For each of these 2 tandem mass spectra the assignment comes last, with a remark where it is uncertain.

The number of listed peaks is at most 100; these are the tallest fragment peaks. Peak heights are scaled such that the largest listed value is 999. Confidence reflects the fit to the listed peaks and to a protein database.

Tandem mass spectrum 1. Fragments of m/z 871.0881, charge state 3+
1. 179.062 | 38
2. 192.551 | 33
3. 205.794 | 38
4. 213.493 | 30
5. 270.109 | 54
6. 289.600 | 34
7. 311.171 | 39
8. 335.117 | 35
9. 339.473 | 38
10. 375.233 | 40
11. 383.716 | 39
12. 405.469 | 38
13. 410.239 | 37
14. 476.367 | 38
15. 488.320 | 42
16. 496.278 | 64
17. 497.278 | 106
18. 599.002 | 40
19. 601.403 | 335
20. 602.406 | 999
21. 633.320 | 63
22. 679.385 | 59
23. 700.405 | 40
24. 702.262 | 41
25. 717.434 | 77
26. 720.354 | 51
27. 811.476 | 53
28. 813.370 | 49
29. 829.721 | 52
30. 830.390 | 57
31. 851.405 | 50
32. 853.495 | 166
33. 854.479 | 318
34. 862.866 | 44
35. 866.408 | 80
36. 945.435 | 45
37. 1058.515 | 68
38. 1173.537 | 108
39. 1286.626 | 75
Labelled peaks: y6+ 633.320; y7+ 720.354; y10+ 945.435; y11+ 1058.515; y12+ 1173.537; y13+ 1286.626; b5+ 497.278; y9-H2O+ 830.390; b3-H2O+ 311.171
Candidate sequences:
* INTAPTGDGVNDAVIDLN(-nh3)GASAADQTK (confidence 35%)

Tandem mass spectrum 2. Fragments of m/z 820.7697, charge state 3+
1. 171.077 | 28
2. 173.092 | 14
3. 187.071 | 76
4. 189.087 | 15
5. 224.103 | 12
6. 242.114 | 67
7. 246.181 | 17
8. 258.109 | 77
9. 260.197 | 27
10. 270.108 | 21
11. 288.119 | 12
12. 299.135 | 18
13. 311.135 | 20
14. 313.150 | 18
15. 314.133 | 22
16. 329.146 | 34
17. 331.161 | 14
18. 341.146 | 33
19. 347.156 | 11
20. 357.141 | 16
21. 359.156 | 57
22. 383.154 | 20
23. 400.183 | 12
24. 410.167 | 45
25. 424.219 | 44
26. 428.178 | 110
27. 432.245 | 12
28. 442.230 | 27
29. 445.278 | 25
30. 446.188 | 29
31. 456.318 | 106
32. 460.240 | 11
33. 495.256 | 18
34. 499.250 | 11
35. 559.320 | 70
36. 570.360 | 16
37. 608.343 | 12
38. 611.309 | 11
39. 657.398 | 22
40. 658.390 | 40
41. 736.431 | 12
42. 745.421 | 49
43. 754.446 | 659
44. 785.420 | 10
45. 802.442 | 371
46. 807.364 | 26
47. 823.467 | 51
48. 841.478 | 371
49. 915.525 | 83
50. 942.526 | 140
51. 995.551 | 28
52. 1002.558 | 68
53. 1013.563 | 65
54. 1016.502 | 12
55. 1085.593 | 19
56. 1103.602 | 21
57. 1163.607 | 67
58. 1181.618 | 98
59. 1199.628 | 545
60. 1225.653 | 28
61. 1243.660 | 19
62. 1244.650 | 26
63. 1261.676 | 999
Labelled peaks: y9++ 559.320
Candidate sequences:
* SDQLRGNSIEEILLDFLRANR picked at isotope +1 (confidence 35%)

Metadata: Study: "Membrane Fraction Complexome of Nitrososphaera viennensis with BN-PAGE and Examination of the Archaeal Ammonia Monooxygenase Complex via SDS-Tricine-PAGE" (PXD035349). The sample derives from Nitrososphaera viennensis EN76. The study characterises the membrane protein complexes of the ammonia-oxidizing archaeon Nitrososphaera viennensis to determine the subunit composition of the ammonia monooxygenase (AMO) complex. Membrane proteins from bioreactor-grown cells were separated by blue native PAGE, and gel bands were analysed by proteomics. The main AMO band was further resolved by SDS-Tricine-PAGE, and an AmoC band was digested with trypsin, chymotrypsin or GluC to distinguish AmoC homologs. Conditions of this sample: strain: EN76; material: membrane fraction; medium: freshwater medium with ammonium chloride and pyruvate; setting: continuous bioreactor culture; extract: n-dodecyl-beta-D-maltoside solubilised membrane proteins, gel bands. Proteolysis was carried out with trypsin. The data come from Q Exactive HF. These are deconvoluted peaks, so an ion of higher charge, the precursor included, can appear at its 1+ m/z.